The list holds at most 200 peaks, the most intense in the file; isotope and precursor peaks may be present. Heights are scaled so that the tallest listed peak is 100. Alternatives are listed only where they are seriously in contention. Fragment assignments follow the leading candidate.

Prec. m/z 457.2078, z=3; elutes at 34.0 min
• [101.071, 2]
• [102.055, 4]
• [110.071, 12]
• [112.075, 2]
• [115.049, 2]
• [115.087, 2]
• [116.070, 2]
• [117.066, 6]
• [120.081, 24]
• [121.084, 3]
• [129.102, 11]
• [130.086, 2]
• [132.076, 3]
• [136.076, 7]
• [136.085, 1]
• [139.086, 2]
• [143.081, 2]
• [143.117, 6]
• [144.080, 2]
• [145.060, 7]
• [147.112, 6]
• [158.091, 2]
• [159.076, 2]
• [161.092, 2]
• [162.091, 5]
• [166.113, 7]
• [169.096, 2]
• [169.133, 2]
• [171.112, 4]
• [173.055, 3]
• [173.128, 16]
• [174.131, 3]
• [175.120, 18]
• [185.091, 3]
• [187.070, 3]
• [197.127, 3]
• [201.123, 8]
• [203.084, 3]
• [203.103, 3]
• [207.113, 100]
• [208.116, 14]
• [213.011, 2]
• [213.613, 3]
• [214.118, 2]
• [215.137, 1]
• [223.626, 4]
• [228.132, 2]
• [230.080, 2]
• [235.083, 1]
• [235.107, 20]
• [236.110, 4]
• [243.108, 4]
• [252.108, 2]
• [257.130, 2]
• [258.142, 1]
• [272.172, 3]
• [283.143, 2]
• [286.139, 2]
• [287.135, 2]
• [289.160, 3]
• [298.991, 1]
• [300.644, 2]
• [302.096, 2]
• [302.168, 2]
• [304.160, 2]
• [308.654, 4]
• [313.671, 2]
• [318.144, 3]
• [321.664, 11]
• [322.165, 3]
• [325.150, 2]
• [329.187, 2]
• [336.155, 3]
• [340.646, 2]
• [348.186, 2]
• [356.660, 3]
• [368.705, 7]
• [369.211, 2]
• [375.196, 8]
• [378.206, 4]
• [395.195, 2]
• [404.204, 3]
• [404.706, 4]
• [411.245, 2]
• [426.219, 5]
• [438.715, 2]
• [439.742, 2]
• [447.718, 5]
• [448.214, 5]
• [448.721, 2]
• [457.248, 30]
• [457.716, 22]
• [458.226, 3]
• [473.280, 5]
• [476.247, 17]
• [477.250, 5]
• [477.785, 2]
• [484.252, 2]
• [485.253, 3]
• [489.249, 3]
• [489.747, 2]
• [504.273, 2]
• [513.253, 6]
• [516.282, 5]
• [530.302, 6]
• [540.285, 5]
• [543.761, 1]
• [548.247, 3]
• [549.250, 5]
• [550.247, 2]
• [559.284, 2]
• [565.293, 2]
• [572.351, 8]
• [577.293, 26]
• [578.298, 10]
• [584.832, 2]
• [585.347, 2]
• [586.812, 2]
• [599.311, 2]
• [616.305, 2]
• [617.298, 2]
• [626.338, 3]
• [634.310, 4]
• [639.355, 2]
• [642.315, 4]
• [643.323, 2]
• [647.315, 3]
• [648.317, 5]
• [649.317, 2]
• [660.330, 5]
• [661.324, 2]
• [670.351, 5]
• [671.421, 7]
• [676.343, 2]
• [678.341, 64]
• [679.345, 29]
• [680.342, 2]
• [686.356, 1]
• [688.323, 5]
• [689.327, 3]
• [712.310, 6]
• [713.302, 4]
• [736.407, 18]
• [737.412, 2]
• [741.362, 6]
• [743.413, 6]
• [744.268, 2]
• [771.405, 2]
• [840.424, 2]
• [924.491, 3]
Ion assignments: y1 at 175.120, immonium H at 110.071, y6 at 741.362, y4 at 513.253, y3 at 426.219, y5 at 626.338, y8^2+ at 489.249, y3^2+ at 213.613, y2 at 289.160, y8^2+ M+1 at 489.747, y7 at 840.424, y4^2+ at 257.130, b6 at 744.268, y5^2+ at 313.671, y1-NH3 at 158.091
Top hit: MM(+15.99)NHVDLSHNR
P(correct): 0.55
Not ruled out: M(+15.99)MNHVDLSHNR (confidence 0.30)
The doubt is over which residue is modified.
From protein: CD180 antigen (Cd180, Q62192) | Position in protein: 521-531 | Taxon: Mus musculus | Observed mass: 1368.602 Da
Probably mixed in: SGDGESTPVEHVR (3+), giving b2 at 145.060, y3 at 411.245, y4 at 540.285, y5 at 639.355, y6 at 736.407, y8 at 924.491

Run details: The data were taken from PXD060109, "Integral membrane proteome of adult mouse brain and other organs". Sampled organism(s): Mus musculus. Sample details: genotype: wild type; material: spleen; extract: integral membrane fraction (carbonate-extracted); time: adult. Proteins were subjected to digestion with trypsin.